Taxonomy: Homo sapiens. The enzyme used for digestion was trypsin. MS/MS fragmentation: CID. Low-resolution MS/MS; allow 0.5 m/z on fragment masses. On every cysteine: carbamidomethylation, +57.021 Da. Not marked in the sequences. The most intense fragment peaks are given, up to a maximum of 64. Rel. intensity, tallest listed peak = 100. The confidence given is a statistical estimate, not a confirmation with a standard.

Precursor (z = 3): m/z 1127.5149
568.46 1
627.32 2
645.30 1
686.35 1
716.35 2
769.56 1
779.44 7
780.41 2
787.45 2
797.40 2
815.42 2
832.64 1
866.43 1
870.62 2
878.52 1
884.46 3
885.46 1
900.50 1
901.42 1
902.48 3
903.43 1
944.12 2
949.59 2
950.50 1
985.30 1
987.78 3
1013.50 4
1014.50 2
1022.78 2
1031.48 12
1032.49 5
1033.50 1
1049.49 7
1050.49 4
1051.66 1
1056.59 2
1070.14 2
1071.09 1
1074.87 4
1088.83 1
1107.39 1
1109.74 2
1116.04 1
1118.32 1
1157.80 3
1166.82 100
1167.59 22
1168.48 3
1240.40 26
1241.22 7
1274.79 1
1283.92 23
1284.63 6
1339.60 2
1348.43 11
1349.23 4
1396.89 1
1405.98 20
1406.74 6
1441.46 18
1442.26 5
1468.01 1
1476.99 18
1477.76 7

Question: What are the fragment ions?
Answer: 779.44 (y8); 987.78 (y21++); 1074.87 (y23++ +SS); 1166.82 (y25++ +PS); 1240.40 (y26++ +F); 1283.92 (y27++ +S); 1348.43 (y28++ +E); 1405.98 (y29++ +D); 1441.46 (y30++ +A); 1476.99 (y31++ +A); 902.48 (b9); 1049.49 (b10 +F); 1157.80 (y25-H2O++); 884.46 (b9-H2O); 780.41 (y8 iso1); 885.46 (b9-H2O iso1); 903.43 (b9 iso1); 1050.49 (b10 iso1)

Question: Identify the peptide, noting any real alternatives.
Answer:
1. VDTIAADESFPSSSSSSSSSSSAAWAVGPHGAGQR: 99%

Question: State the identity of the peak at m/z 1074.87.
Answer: The ion at m/z 1074.87 is y23++, corresponding to the last 23 residues (SSSSSSSSSSAAWAVGPHGAGQR), charge 2+.

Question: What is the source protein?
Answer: Ephrin type-B receptor 6 (EPHB6, O15197), residues 155 to 189.

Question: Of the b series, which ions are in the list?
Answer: b9 and b10.

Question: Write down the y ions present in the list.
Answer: y8, y21, y23, y25, y26, y27, y28, y29, y30 and y31.